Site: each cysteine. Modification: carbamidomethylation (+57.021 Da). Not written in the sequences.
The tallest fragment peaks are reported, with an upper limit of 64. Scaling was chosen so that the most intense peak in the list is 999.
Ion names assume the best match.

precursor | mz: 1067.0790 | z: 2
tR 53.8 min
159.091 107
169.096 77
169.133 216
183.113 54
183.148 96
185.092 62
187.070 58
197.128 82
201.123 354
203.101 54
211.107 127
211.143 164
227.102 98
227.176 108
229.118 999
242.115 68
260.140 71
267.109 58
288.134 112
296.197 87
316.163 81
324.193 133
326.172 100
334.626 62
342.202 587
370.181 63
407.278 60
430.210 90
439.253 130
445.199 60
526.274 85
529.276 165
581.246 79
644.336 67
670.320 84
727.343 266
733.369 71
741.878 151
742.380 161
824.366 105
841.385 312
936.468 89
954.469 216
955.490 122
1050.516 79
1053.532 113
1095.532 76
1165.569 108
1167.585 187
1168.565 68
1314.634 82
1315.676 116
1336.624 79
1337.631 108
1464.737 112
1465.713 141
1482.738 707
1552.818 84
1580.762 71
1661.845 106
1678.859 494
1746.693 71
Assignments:
- y5, 526.274
- y7 +GS, 670.320
- y8 +G, 727.343
- y9 +N, 841.385
- y10 +I, 954.469
- y11 +V, 1053.532
- y12 +N, 1167.585
- y13 +F, 1314.634
- y15 +PA, 1482.738
- y15^2, 741.878
- y17 +PV, 1678.859
- b2 +EV, 229.118
- b3 +I, 342.202
- y9-17, 824.366
- y10-18, 936.468
- y15-18, 1464.737
- y15-17, 1465.713
- y15-17^2, 733.369
- y17-17, 1661.845
- b2-18, 211.107
- b3-18, 324.193
- a2, 201.123
- PA internal, 169.096
- PV-28 internal, 169.133
- LP-28 internal, 183.148
- PV internal, 197.128
- LP internal, 211.143
- IL internal, 227.176
- PAF internal, 316.163
- PAFNV internal, 529.276
- y15^2 iso1, 742.380
Best hit: EVILPVPAFNVINGGSHAGNK (confident, 99%)
Modifications: none
Monoisotopic mass: 2132.1378 Da
Precursor mass error: +2.6 ppm
Bond coverage: 12 of 20
Neutral mass: 2132.143 Da
Residues the ladder does not order: E1-V2, P5-V6, P7-A8, G15-S16, H17-K21

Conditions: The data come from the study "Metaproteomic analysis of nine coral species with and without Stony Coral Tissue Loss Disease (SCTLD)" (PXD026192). Recorded for this sample: organism: Meandrina meandrites; material: coral nubbin (tissue with skeleton). Cleaved with trypsin. The peptides were measured on Orbitrap Fusion Lumos.